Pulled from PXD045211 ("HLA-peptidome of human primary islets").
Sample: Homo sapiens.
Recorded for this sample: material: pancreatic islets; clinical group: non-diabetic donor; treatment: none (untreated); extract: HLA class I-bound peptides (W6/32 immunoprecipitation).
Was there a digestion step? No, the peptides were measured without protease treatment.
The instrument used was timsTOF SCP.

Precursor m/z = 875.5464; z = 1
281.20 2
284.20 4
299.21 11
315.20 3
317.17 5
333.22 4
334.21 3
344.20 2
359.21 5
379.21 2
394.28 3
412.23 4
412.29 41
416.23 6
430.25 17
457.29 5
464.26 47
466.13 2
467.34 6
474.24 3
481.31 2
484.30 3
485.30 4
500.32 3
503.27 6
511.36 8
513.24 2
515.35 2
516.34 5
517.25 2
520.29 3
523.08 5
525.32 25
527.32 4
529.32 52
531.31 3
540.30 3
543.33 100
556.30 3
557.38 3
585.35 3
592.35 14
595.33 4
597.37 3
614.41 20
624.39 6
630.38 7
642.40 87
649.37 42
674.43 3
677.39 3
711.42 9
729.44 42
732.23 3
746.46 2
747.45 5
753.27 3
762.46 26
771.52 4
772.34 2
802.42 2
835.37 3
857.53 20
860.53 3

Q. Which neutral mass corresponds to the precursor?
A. It comes to 874.539 Da, via (m/z − 1.00728) × 1.

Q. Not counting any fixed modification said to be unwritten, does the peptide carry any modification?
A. None.

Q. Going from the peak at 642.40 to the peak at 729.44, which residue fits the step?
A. Spacing 87.04 -> serine (S), residue mass 87.03.

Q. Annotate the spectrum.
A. [(284.20, "b3+"), (299.21, "LGK internal"), (315.20, "y3-H2O+"), (317.17, "GKM internal"), (333.22, "y3+"), (359.21, "KMV internal"), (394.28, "b4-H2O+"), (412.29, "b4+"), (416.23, "GKMV internal"), (430.25, "LGKM internal"), (464.26, "y4+"), (515.35, "a5+"), (525.32, "b5-H2O+"), (543.33, "b5+"), (592.35, "y5+"), (614.41, "a6+"), (624.39, "b6-H2O+"), (642.40, "b6+"), (649.37, "y6+"), (711.42, "b7-H2O+"), (729.44, "b7+"), (762.46, "y7+"), (857.53, "parent-H2O+")]

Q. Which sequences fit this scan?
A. ILGKMVSK (very strong, 99%)